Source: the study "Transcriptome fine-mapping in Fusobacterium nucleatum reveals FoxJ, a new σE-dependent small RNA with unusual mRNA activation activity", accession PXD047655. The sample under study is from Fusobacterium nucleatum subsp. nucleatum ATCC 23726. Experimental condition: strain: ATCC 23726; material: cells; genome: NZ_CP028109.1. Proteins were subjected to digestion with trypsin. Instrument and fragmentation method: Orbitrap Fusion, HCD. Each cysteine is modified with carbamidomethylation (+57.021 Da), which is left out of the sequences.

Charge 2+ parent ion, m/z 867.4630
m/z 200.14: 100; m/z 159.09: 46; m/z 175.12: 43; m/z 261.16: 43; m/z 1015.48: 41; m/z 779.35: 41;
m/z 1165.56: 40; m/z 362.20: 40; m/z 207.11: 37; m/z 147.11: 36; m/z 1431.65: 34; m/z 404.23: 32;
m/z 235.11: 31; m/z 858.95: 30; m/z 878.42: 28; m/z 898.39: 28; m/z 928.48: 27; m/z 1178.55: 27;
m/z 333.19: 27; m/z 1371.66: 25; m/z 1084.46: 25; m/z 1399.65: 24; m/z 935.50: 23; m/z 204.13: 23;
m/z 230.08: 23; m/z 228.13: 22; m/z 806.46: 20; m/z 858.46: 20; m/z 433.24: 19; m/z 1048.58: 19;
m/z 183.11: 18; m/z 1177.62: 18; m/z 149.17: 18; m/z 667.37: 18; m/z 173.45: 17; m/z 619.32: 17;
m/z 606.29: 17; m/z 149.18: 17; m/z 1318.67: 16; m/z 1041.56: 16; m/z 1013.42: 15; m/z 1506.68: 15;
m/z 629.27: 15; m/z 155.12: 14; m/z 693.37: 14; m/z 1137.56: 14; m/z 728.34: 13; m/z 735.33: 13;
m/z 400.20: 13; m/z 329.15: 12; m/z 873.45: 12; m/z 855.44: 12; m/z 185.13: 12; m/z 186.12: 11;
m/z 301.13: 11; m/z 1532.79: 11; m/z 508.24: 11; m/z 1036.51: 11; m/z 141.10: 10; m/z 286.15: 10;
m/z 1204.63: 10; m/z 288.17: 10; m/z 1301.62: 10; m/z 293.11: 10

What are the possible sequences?
LASEREIEIYNLQR
Assignment confidence: 99%
Could also be: n/a

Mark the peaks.
175.12 -> y1; 858.95 -> precursor-NH3++; 928.48 -> b8; 935.50 -> y7; 806.46 -> y6; 858.46 -> precursor-H2O++; 1048.58 -> y8; 1177.62 -> y9; 667.37 -> y10++; 1318.67 -> b11; 1041.56 -> b9; 693.37 -> y5; 185.13 -> b2; 286.15 -> y2-NH3; 1204.63 -> b10
Probable second peptide in the scan: RAETGTLGSYEYAWK [z=2] - 147.11 -> y1; 333.19 -> y2; 404.23 -> y3; 873.45 -> b9; 1036.51 -> b10; 1165.56 -> b11; 1399.65 -> b13